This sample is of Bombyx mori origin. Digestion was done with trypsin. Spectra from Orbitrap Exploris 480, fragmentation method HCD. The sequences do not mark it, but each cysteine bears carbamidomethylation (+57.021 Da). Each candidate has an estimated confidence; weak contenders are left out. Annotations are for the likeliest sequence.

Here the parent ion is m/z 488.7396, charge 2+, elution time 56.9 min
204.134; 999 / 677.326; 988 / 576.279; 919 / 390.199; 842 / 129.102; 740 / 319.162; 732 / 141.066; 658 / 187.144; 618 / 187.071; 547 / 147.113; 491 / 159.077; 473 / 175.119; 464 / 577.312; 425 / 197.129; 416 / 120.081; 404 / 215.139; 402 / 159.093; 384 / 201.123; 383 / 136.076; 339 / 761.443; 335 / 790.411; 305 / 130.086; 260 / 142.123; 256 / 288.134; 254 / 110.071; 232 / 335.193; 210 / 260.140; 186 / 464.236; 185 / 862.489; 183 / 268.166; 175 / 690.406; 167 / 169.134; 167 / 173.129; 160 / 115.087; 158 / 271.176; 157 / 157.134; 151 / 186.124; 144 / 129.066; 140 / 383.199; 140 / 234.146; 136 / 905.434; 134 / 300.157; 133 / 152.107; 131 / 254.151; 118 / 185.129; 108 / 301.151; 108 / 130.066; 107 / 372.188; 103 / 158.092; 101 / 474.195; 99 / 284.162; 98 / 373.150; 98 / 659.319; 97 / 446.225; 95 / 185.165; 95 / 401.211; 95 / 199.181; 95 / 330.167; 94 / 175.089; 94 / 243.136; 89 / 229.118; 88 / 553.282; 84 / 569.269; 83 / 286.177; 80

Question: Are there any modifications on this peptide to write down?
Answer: No, none to report.

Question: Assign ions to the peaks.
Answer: 147.11 is y1 | 204.13 is y2 | 319.16 is y3 | 390.20 is y4 | 576.28 is y5 | 677.33 is y6 | 790.41 is y7 | 905.43 is y8 | 187.07 is b2 | 300.16 is b3 | 129.10 is y1-H2O | 130.09 is y1-NH3 | 186.12 is y2-H2O | 301.15 is y3-H2O | 372.19 is y4-H2O | 659.32 is y6-H2O | 569.27 is b5-H2O | 159.08 is a2 | 187.14 is internal LT-CO | 197.13 is internal LT-H2O | 201.12 is internal DL-CO | 215.14 is internal LT | 229.12 is internal DL | 260.14 is internal TW-CO | 288.13 is internal TW | 330.17 is internal DLT | 373.15 is internal WAD | 159.09 is immonium W

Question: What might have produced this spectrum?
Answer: ADLTWADGK (confidence 99%)

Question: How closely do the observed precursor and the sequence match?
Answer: Calculation gives m/z 488.7404, hence an error of -1.5 ppm.

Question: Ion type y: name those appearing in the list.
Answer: y1, y2, y3, y4, y5, y6, y7 and y8.